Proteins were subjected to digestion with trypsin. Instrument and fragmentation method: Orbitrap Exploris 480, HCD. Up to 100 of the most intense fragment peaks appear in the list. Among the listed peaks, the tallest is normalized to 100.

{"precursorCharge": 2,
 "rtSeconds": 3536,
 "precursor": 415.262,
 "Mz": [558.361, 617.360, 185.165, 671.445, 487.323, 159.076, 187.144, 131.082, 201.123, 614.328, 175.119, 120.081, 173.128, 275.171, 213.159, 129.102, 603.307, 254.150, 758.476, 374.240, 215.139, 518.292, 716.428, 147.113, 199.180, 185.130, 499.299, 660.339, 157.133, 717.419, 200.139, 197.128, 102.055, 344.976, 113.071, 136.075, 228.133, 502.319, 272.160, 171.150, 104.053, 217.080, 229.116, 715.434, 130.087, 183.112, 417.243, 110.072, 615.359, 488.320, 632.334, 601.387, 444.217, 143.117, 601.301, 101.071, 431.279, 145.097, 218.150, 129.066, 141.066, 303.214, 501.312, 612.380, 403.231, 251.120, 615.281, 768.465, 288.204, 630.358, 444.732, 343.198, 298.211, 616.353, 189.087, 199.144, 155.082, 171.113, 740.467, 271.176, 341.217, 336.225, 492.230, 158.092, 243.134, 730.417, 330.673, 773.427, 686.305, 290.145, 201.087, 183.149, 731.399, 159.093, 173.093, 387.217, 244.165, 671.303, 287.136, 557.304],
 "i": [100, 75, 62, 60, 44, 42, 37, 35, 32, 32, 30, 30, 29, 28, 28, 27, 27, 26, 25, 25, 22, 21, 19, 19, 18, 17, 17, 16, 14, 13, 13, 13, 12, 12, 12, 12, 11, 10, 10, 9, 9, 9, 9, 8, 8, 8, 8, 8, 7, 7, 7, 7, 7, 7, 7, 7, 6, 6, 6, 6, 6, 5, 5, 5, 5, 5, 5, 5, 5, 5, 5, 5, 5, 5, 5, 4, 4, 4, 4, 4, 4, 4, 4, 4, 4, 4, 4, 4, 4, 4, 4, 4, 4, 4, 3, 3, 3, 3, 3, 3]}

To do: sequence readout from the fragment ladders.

Given a precursor m/z of 415.262 and a charge of 2+, the neutral mass equals 828.509 Da.

The y series goes from the C-terminus, and its starting value is water plus a proton (19.018):
y1 147.113: +128.095 = K
y2 218.150: +71.037 = A
y3 275.171: +57.021 = G
y4 374.240: +99.069 = V
y5 487.323: +113.083 = L/I
y6 558.361: +71.038 = A
y7 671.445: +113.084 = L/I
y8 758.476: +87.031 = S
From the last y ion to the intact peptide (MH+): 71.04 = A

Take a proton (1.007) as the start and read the b series from the N-terminus:
b2 159.076: +158.069 = a gap (could be A + S, or G + T, in either order)
b3 272.160: +113.084 = L/I
b4 343.198: +71.038 = A

This spectrum was matched to ASLALVGAK, which has a computed mass of 828.507 Da. Note that the steps do not separate L from I.

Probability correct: 99%
Assignments:
| m/z | ion |
|---|---|
| 558.361 | y6+ |
| 671.445 | y7+ |
| 487.323 | y5+ |
| 159.076 | b2+ |
| 131.082 | a2+ |
| 201.123 | y2-NH3+ |
| 275.171 | y3+ |
| 129.102 | y1-H2O+ |
| 254.150 | b3-H2O+ |
| 758.476 | y8+ |
| 374.240 | y4+ |
| 147.113 | y1+ |
| 200.139 | y2-H2O+ |
| 228.133 | VGA internal |
| 272.160 | b3+ |
| 130.087 | y1-NH3+ |
| 218.150 | y2+ |
| 141.066 | b2-H2O+ |
| 343.198 | b4+ |
| 298.211 | LAL internal |
| 740.467 | y8-H2O+ |
| 341.217 | ALVG internal |
| 336.225 | y7++ |
| 244.165 | y5++ |